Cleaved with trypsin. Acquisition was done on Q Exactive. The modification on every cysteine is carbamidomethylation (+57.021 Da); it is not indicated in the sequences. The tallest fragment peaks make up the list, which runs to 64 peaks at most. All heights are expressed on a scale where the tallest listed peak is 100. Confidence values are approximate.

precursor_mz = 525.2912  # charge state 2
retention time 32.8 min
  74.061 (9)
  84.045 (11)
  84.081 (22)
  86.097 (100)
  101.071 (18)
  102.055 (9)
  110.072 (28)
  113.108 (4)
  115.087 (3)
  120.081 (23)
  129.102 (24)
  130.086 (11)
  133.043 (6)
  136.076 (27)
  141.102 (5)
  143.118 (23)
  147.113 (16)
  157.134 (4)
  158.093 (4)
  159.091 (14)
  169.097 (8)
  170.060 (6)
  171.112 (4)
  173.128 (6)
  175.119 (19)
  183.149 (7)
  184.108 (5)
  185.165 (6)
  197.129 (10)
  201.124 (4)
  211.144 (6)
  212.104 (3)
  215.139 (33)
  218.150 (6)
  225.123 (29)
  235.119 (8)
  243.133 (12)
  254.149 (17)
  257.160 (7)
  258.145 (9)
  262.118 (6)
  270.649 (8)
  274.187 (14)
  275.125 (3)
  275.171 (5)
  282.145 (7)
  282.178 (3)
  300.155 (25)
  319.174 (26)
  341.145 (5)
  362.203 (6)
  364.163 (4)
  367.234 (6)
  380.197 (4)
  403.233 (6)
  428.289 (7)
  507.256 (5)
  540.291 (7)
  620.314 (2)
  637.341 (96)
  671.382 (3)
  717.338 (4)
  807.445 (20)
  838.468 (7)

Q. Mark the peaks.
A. imm. E-H2O = 84.045, imm. L/I = 86.097, a1 = 102.055, imm. H = 110.072, internal LG-CO = 143.118, y1-NH3 = 158.093, internal LG = 171.112, y1 = 175.119, internal IP-CO = 183.149, internal IP = 211.144, a2 = 215.139, b2-H2O = 225.123, internal PH = 235.119, b2 = 243.133, y2-NH3 = 257.160, y4++ = 270.649, y2 = 274.187, b3-H2O = 282.145, b3 = 300.155, y5++ = 319.174, internal PHE = 364.163, y3 = 403.233, y4 = 540.291, y5-NH3 = 620.314, y5 = 637.341, y7 = 807.445

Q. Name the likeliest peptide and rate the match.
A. ELGIPHEVR, 99%

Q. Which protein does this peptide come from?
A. N5-carboxyaminoimidazole ribonucleotide mutase (purE, Q1D9B9), residues 31 to 39.